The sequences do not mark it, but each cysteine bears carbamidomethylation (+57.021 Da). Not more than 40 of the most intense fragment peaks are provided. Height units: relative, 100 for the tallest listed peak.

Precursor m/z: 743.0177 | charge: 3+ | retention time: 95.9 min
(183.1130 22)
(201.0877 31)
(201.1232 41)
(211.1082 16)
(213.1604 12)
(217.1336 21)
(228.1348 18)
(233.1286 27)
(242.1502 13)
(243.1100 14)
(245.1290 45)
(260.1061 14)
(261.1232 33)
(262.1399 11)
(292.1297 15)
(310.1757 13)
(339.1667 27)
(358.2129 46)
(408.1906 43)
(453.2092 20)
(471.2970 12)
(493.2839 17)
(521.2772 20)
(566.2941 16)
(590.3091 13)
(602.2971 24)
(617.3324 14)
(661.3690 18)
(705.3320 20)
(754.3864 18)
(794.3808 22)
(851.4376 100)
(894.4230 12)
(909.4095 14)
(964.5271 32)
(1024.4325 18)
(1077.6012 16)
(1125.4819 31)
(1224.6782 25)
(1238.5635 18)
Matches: {"EVQNLNYQLTDDQRQYEA": 0.90}
Mods: none | Monoisotopic mass: 2226.0189 Da | Mass error: +5.5 ppm | Intensity explained: 27% | Bonds covered: 5 of 17 | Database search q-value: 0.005 | Taxon: Caenorhabditis elegans | Termini: one end was not made by the enzyme
Interpreted peaks:
(183.1130 22) ?
(201.0877 31) y2-H2O+
(201.1232 41) a2+
(211.1082 16) b2-H2O+
(213.1604 12) ?
(217.1336 21) ?
(228.1348 18) ?
(233.1286 27) ?
(242.1502 13) ?
(243.1100 14) ?
(245.1290 45) ?
(260.1061 14) ?
(261.1232 33) ?
(262.1399 11) ?
(292.1297 15) ?
(310.1757 13) ?
(339.1667 27) b3-H2O+
(358.2129 46) ?
(408.1906 43) ?
(453.2092 20) b4-H2O+
(471.2970 12) ?
(493.2839 17) ?
(521.2772 20) ?
(566.2941 16) b5-H2O+
(590.3091 13) ?
(602.2971 24) ?
(617.3324 14) ?
(661.3690 18) ?
(705.3320 20) ?
(754.3864 18) ?
(794.3808 22) y6+
(851.4376 100) ?
(894.4230 12) ?
(909.4095 14) y7+
(964.5271 32) ?
(1024.4325 18) y8+
(1077.6012 16) ?
(1125.4819 31) y9+
(1224.6782 25) ?
(1238.5635 18) y10+

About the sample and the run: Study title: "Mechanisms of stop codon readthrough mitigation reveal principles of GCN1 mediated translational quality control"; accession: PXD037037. Organisms in this study: Caenorhabditis elegans and Homo sapiens. Enzymatic digestion was performed using trypsin. Acquisition details: instrument Q Exactive HF, fragmentation HCD.